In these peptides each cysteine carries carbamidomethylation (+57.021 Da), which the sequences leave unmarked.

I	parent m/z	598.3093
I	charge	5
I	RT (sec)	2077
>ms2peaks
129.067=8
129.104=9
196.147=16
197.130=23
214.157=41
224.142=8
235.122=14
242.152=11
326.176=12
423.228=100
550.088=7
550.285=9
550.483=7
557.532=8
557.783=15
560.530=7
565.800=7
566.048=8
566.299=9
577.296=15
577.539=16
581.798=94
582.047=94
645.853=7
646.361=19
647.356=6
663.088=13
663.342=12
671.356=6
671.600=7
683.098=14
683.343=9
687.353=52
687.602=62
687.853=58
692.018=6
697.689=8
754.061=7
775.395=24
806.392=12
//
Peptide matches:
* QIPPLDPHENGNNGTIKVEKPTM(+15.99)QASR (confidence 0.60)
Measured neutral mass: 2986.510 Da
Peak annotations:
806.392: y_7
645.853: y_11(2+)
775.395: y_21(3+)
242.152: b_2
224.142: b_2-18
646.361: b_6-18
214.157: a_2
326.176: internal-PLD
423.228: internal-PPLD

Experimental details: Taxonomy: Homo sapiens. Enzyme used for proteolysis: trypsin. How were the ions fragmented? By HCD.